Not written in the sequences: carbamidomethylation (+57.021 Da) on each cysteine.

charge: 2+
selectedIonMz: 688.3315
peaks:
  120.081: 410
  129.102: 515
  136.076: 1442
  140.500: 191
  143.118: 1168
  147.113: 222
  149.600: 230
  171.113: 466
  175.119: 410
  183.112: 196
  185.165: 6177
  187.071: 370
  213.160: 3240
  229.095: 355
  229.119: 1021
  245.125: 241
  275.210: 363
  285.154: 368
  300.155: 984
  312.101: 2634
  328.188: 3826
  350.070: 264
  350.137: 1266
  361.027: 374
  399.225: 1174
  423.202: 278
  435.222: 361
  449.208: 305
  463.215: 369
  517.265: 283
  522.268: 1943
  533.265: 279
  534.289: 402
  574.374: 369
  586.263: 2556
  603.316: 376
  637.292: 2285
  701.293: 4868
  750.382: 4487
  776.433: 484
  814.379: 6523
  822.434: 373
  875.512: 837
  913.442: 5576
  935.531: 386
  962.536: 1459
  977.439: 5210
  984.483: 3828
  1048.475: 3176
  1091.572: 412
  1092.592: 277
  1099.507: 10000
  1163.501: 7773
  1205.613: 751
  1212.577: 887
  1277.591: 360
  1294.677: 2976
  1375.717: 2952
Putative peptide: VLDAYLDYM(ox)TR - 99%
Modifications: oxidation on M9 | Chemical formula: C61H94N14O20S | Precursor error: -0.4 ppm | Explained intensity: 77% | Precursor neutral mass: 1374.648 Da
Identified fragments: 1099.507 y9-CH4SO, 1163.501 y9, 814.379 y6, 185.165 a2, 913.442 y7-CH4SO, 977.439 y7, 701.293 y5, 750.382 y6-CH4SO, 984.483 y8-CH4SO, 328.188 b3, 213.160 b2, 1048.475 y8, 586.263 y4, 637.292 y5-CH4SO, 522.268 y4-CH4SO, 136.076 imm(Y), 350.137 int DAY, 399.225 b4, 229.119 int LD, 300.155 int LDA, 175.119 y1, 187.071 int DA, 423.202 y3

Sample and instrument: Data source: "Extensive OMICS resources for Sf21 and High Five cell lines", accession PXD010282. Organisms in this study: Spodoptera frugiperda and Trichoplusia ni. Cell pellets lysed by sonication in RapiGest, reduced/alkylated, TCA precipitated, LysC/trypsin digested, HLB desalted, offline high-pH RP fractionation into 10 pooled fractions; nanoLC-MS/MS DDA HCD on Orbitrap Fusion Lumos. Recorded for this sample: strain: High Five; material: cells; extract: tryptic peptides, high pH reversed-phase prefractionated; method: MaxQuant Andromeda peak list, HCD FTMS. Proteins were proteolysed with trypsin. Charge deconvolution was applied to those fragments whose charge was readable.